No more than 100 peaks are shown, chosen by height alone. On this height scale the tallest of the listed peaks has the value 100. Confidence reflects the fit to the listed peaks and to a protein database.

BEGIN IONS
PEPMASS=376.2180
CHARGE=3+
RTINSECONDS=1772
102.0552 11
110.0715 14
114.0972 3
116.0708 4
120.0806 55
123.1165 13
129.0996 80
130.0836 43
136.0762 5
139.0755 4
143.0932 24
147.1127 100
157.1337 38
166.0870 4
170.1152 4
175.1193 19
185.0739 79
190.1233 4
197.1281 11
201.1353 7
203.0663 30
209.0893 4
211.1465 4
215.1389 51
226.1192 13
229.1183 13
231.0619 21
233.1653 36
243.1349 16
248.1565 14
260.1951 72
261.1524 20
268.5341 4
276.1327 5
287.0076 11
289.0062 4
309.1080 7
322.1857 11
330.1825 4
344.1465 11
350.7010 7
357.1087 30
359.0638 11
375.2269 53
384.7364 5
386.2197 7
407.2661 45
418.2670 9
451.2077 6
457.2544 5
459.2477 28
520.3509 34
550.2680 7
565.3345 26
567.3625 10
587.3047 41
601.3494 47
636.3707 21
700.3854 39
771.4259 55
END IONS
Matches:
1. LEIAIQHFR (prob. 0.99)
Mods: none; Theoretical neutral mass: 1125.6295 Da; Precursor error: +2.4 ppm; Share of listed intensity explained: 26%; Backbone bonds with an ion: 7 of 8; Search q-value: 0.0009; Stretches of unproven order: L1-E2
Matched peaks:
771.4259  y6
120.0806  imm. F
215.1389  a2
587.3047  y4
700.3854  y5
459.2477  y3
175.1193  y1
243.1349  b2
110.0715  imm. H
102.0552  imm. E
322.1857  y2
386.2197  y6^2+
350.7010  y5^2+

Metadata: The peptides result from digestion with trypsin.